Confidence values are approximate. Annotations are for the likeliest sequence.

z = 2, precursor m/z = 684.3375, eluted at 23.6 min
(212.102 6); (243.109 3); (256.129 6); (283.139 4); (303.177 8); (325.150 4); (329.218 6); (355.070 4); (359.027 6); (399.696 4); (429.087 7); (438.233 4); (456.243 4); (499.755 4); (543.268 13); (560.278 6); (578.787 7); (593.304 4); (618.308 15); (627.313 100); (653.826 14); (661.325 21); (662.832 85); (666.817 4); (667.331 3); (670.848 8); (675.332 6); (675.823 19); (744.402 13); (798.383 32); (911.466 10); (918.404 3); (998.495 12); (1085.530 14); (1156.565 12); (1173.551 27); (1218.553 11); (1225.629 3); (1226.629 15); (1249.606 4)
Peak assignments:
ion	m/z
y3 +AGR	303.177
y5 +QE	560.278
y6 +T	661.325
y7 +H	798.383
y7^2+	399.696
y8 +L	911.466
y9 +S	998.495
y9^2+	499.755
y10 +S	1085.530
y10^2+	543.268
y11 +A	1156.565
y11^2+	578.787
y12^2+ +P	627.313
b2 +[+43.0058]-AP	212.102
b3 +A	283.139
y12-H2O^2+	618.308
precursor-H2O^2+	675.332
precursor-NH3^2+	675.823
internal-PAS	256.129
internal-PASSL	456.243
internal-PASSLH	593.304
Hits:
1. [+43.0058]-APASSLHTQEAGR, probability 99%
Modified residues: carbamylation on the N-terminus; Elemental formula: C55H90N20O21; Calculated mass: 1366.6589 Da; Mass error: +1.1 ppm; Bonds covered: 9 of 12; Protein: Supervillin (SVIL, O95425); Residues the ladder does not order: Q9-E10, A11-R13

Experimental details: Taxon: Homo sapiens. Conditions of this sample: strain: BT-474; material: cultured breast cancer cells; extract: full proteome, hydrophilic strong anion exchange fractionation; fraction: 4. The protein sample was treated with trypsin for digestion. The technique used to fragment the peptides was HCD.